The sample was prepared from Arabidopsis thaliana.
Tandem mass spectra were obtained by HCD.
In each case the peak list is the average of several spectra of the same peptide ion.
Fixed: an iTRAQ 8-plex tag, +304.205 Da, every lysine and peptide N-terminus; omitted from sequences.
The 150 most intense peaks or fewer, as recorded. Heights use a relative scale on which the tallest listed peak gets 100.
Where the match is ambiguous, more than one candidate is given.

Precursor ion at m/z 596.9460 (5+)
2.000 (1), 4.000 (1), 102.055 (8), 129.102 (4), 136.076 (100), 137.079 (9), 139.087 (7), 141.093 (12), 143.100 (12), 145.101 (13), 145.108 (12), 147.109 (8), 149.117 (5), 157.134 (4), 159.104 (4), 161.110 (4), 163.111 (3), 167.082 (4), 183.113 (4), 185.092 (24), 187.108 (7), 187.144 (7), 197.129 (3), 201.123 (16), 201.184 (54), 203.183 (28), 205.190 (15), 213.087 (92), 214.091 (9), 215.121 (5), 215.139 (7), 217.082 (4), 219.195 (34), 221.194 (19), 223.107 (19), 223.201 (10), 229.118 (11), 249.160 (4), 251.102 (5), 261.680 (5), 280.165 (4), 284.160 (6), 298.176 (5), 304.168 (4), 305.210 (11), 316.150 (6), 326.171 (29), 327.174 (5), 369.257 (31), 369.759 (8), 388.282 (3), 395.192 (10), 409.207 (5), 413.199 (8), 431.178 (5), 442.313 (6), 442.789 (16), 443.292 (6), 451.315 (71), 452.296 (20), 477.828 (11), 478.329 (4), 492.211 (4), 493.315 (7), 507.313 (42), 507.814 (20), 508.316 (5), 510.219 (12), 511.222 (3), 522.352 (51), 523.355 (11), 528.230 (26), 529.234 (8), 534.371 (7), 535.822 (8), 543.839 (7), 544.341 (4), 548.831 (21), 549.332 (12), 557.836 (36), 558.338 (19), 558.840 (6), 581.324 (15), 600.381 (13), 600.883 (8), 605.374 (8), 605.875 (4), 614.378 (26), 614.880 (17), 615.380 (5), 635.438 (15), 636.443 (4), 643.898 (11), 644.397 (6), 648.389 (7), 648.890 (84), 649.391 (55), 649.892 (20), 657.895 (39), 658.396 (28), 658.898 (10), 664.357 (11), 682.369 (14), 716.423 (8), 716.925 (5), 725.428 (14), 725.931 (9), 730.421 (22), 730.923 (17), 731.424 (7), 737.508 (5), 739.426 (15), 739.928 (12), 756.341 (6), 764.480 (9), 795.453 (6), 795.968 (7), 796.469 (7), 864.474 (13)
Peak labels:
451.315 → y1
522.352 → y2
261.680 → y2(2+)
635.438 → y3
764.480 → y4
737.508 → b1
369.257 → b1(2+)
442.789 → b2(2+)
507.313 → b3(2+)
557.836 → b4(2+)
614.378 → b5(2+)
657.895 → b6(2+)
739.426 → b7(2+)
795.968 → b8(2+)
548.831 → b4-18(2+)
605.374 → b5-18(2+)
648.890 → b6-18(2+)
730.421 → b7-18(2+)
183.113 → LS-18 internal
185.092 → PD-28 internal
187.144 → TL-28 internal
197.129 → TL-18 internal
201.123 → LS internal
213.087 → PD internal
215.139 → TL internal
223.107 → SY-28 internal
229.118 → DL internal
251.102 → SY internal
316.150 → DLS internal
326.171 → LPD internal
413.199 → PDLS internal
431.178 → DLSD internal
528.230 → PDLSD internal
102.055 → immonium E
136.076 → immonium Y
305.210 → cleaved tag
137.079 → immonium Y+i
214.091 → PD internal+i
327.174 → LPD internal+i
369.759 → b1(2+)+i
443.292 → b2(2+)+i
507.814 → b3(2+)+i
508.316 → b3(2+)+2i
523.355 → y2+i
529.234 → PDLSD internal+i
549.332 → b4-18(2+)+i
558.338 → b4(2+)+i
558.840 → b4(2+)+2i
605.875 → b5-18(2+)+i
614.880 → b5(2+)+i
615.380 → b5(2+)+2i
636.443 → y3+i
649.391 → b6-18(2+)+i
649.892 → b6-18(2+)+2i
658.396 → b6(2+)+i
658.898 → b6(2+)+2i
730.923 → b7-18(2+)+i
731.424 → b7-18(2+)+2i
739.928 → b7(2+)+i
796.469 → b8(2+)+i
Shortlist:
1. KFETLSYLPDLSDVELAK	very strong, 99%
Modified residues: only the fixed ones
Calculated mass: 2979.6937 Da
Order taken from the database: P9-V14